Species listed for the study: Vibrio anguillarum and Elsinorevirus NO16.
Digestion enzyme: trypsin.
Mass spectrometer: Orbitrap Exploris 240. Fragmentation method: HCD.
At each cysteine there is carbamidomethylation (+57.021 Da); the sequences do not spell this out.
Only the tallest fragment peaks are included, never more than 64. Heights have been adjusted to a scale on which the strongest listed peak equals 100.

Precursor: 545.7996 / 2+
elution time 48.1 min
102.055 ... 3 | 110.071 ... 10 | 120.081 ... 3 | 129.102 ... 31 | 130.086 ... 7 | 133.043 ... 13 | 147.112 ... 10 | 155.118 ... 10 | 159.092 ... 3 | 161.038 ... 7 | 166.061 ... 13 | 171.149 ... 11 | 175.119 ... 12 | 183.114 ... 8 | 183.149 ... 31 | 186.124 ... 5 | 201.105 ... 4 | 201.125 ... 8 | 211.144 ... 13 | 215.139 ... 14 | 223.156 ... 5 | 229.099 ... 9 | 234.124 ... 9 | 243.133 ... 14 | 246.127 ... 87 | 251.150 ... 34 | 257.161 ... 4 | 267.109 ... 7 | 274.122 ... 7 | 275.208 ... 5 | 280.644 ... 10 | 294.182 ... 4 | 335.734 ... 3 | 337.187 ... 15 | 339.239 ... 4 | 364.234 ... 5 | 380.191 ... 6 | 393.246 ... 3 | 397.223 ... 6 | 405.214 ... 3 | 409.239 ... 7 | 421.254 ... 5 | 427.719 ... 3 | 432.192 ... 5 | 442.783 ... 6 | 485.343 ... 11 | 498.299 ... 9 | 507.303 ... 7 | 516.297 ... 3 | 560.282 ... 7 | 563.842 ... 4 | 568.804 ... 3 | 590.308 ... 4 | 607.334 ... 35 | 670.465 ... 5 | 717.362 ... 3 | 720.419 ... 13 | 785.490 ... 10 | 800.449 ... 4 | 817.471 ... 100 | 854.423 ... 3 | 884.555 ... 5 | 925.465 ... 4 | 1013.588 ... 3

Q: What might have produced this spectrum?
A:
1. CLPIWFVR 0.90

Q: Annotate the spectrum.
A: 817.47: y6, 246.13: a2, 607.33: y4, 183.15: internal-LP-28, 720.42: y5, 211.14: internal-LP, 133.04: a1, 175.12: y1, 409.24: y6^2, 274.12: b2, 397.22: internal-PIW, 421.25: y3, 590.31: y4-17, 800.45: y6-17, 257.16: y2-17, 120.08: imm. F, 159.09: imm. W

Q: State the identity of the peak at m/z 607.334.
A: m/z 607.334 corresponds to y4, i.e. the last 4 residues (WFVR), charge 1+.